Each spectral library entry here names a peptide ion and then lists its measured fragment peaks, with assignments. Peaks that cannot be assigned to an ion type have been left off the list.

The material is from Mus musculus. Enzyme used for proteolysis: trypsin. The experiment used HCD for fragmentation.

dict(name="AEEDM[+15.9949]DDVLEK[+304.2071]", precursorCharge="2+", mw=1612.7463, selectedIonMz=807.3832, ms2=[(173.093, 13, "a2"), (201.088, 19, "b2"), (245.078, 3, "ED internal"), (263.070, 15, "DM[+15.9949] internal"), (305.216, 8, "cleaved tag"), (330.131, 7, "b3"), (374.103, 18, "EDM[+15.9949]-H2O internal"), (378.098, 16, "DM[+15.9949]D internal"), (392.113, 4, "EDM[+15.9949] internal"), (445.158, 8, "b4"), (451.321, 63, "y1"), (493.125, 15, "DM[+15.9949]DD internal"), (507.141, 3, "EDM[+15.9949]D internal"), (528.195, 3, "b5-CH4SO"), (562.354, 12, "y2-H2O"), (564.199, 4, "a5"), (574.183, 3, "b5-H2O"), (580.364, 73, "y2"), (592.194, 5, "b5"), (675.438, 4, "y3-H2O"), (693.449, 100, "y3"), (707.221, 4, "b6"), (758.249, 6, "b7-CH4SO"), (792.517, 27, "y4"), (804.238, 4, "b7-H2O"), (822.248, 6, "b7"), (907.545, 17, "y5"), (1022.572, 18, "y6"), (1105.609, 4, "y7-CH4SO"), (1220.636, 4, "y8-CH4SO")])
Chance of being right: 99%